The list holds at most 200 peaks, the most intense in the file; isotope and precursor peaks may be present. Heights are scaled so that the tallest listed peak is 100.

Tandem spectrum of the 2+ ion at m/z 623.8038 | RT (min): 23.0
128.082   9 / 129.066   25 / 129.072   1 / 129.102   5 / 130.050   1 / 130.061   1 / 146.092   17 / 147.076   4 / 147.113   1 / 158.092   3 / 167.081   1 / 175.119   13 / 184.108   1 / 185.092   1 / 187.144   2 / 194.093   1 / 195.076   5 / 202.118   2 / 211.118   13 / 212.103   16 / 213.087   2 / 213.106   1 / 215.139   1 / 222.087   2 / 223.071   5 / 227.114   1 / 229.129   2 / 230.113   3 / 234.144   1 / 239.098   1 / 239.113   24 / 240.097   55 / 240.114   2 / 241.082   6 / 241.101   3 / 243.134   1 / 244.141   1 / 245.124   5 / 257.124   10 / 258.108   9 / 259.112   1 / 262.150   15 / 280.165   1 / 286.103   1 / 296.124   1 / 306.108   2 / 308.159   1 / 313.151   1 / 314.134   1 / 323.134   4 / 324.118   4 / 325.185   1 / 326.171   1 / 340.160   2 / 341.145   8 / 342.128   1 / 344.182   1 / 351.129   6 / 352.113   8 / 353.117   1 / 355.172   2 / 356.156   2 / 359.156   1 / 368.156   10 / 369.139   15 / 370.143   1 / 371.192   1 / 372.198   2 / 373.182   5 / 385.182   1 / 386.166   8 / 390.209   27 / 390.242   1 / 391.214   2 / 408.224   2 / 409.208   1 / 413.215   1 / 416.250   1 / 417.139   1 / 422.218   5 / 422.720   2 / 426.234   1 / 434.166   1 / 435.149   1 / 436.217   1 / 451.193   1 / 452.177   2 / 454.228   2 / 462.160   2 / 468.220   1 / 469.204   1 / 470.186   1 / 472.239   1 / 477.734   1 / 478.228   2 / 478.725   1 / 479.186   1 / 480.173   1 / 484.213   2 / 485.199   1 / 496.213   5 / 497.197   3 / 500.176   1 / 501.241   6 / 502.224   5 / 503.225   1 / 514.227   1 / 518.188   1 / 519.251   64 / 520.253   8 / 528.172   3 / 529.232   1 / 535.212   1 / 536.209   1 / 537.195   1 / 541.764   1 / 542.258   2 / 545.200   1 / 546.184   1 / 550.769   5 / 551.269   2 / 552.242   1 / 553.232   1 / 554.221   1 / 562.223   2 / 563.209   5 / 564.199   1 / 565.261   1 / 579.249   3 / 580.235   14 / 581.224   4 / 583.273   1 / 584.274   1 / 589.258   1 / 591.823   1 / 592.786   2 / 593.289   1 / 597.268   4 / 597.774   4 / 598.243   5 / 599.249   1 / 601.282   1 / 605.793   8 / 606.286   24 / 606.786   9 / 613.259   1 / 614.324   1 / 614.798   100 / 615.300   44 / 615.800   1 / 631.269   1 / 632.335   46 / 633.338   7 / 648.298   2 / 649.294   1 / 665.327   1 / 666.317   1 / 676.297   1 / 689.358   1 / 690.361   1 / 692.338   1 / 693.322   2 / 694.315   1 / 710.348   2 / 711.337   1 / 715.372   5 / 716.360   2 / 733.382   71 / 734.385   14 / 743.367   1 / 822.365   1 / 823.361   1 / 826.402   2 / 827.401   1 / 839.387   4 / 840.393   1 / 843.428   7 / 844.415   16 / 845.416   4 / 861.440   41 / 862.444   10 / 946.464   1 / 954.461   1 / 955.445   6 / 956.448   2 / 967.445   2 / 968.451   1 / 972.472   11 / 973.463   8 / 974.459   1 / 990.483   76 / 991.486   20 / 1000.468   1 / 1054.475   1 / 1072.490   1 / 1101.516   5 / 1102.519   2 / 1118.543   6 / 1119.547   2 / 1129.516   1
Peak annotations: p-H2O^2+ 614.80, y8 990.48, y6 733.38, y4 519.25, b2-NH3 240.10, y5 632.34, p-H2O^2+ M+1 615.30, y7 861.44, y3 390.21, b2-H2O 239.11, y8 M+1 991.49, internal QT-H2O 212.10, y7-NH3 844.42, b3-NH3 369.14, y2 262.15, y6 M+1 734.39, y1 175.12, y8-H2O 972.47, b2 257.12, y7 M+1 862.44, b3-H2O 368.16, internal QE 258.11, b3 386.17, internal EQT-H2O 341.15, y8-NH3 973.46, y4 M+1 520.25, y5 M+1 633.34, y7-H2O 843.43, y4-H2O 501.24, y9 1118.54, y9-NH3 1101.52, b5-NH3 598.24, y9-H2O^2+ 550.77, y6-H2O 715.37, y3-NH3 373.18, b4-H2O 496.21, y7-H2O^2+ 422.22, y4-NH3 502.22, y2-NH3 245.12, b7-H2O 839.39, y7-NH3 M+1 845.42, y1-NH3 158.09, b4-NH3 497.20, b2-NH3 M+1 241.10, internal QT 230.11, y3 M+1 391.21, y6-NH3 716.36, b6-H2O 710.35, y9-H2O^2+ M+1 551.27, internal TI-CO 187.14, a2 229.13, y9-NH3 M+1 1102.52, y3-H2O 372.20, b8-H2O 967.45, internal QT-CO 202.12, y9 M+1 1119.55, y7-H2O^2+ M+1 422.72, internal TI 215.14, y5-NH3^2+ 308.16, internal EQT 359.16, b7-H2O M+1 840.39, b9-H2O 1054.48, b3-NH3 M+1 370.14, b5-NH3 M+1 599.25, y8-NH3 M+1 974.46, internal IE 243.13, internal EQTI 472.24, y5-H2O 614.32, p-H2O^2+ M+2 615.80, y4-NH3 M+1 503.23, internal IEQ 371.19, internal TIE 344.18, internal QT-H2O M+1 213.11, b9 1072.49, internal TIE-H2O 326.17, b8-H2O M+1 968.45, b4 514.23, internal QE M+1 259.11, y2-H2O 244.14
Assignment: QQEQTIEQSR
Certainty: 0.99
Runners-up: none
Modified residues: none
Formula: C49H83N17O21
Theoretical neutral mass: 1245.5949 Da
Precursor error: -1.5 ppm
Share of listed intensity explained: 74%

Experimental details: This one is from Marchantia polymorpha. For digestion, trypsin was used. The measurements used Orbitrap Exploris 480 as the mass spectrometer and HCD for fragmentation.